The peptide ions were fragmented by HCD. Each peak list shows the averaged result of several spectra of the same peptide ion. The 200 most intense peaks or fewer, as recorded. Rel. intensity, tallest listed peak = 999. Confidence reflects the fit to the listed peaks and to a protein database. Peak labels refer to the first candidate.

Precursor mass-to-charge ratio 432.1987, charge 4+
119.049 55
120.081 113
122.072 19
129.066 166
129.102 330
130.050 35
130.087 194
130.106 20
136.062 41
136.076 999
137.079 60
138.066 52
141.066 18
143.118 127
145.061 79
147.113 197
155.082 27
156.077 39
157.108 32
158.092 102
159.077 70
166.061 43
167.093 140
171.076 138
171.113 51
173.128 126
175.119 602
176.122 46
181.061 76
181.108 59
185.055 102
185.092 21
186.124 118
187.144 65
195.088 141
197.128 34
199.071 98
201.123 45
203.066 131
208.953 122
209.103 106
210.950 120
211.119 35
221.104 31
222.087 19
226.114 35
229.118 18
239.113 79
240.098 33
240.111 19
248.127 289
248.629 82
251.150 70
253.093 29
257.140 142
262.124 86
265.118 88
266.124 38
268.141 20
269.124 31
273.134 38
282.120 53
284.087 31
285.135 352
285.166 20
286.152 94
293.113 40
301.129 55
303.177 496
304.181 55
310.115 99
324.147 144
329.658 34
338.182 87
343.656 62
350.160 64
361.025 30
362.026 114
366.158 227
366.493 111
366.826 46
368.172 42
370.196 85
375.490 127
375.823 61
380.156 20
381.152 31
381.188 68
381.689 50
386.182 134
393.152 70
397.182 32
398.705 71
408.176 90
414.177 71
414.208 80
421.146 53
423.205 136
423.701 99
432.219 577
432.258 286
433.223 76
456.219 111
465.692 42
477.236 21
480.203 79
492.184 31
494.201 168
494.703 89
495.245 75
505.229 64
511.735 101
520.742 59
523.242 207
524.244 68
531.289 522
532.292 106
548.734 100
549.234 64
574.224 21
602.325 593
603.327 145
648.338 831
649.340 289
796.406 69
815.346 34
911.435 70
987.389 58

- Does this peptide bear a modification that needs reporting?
  Yes. Modification entry: deamidation on N7.

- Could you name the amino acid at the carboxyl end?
  Arginine (R).

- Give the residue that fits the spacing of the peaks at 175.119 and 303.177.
  They sit 128.058 apart, and that matches glutamine (Q) (residue mass 128.059).

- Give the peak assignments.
  F immonium at 120.08 | Y immonium at 136.08 | Y immonium isotope at 137.08 | int. AV-CO at 143.12 | y(1)-H2O at 157.11 | y(1)-NH3 at 158.09 | int. GH-CO at 167.09 | int. AV at 171.11 | y(1) at 175.12 | y(1) isotope at 176.12 | int. HA-CO at 181.11 | int. GH at 195.09 | int. VE-CO at 201.12 | int. HA at 209.10 | int. TH-CO at 211.12 | int. TH-H2O at 221.10 | int. VE at 229.12 | int. TH at 239.11 | a(2) at 257.14 | b(4)(2+) at 262.12 | int. YE-CO at 265.12 | int. GHA at 266.12 | int. HY-CO at 273.13 | b(2) at 285.14 | y(2)-H2O at 285.17 | y(2)-NH3 at 286.15 | int. YE at 293.11 | int. HY at 301.13 | y(2) at 303.18 | y(2) isotope at 304.18 | int. N[Deamidated]GH at 310.12 | b(5)(2+) at 343.66 | b(3)-H2O at 368.17 | y(6)(2+) at 370.20 | b(9)(3+) at 375.49 | b(9)(3+) isotope at 375.82 | int. N[Deamidated]GHA at 381.15 | b(3) at 386.18 | y(7)(2+) at 398.71 | b(6)(2+) at 408.18 | y(3)-H2O at 414.21 | y(8)(2+) at 456.22 | b(7)(2+) at 465.69 | b(8)(2+) at 494.20 | b(8)(2+) isotope at 494.70 | a(4) at 495.25 | b(4)-H2O at 505.23 | y(9)-H2O(2+) at 511.74 | y(9)(2+) at 520.74 | b(4) at 523.24 | b(4) isotope at 524.24 | y(4) at 531.29 | y(4) isotope at 532.29 | y(5) at 602.33 | y(5) isotope at 603.33 | y(7) at 796.41 | b(6) at 815.35 | y(8) at 911.44 | b(8) at 987.39

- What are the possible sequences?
  HFTHYEN[Deamidated]GHAVEQR (prob. 0.99)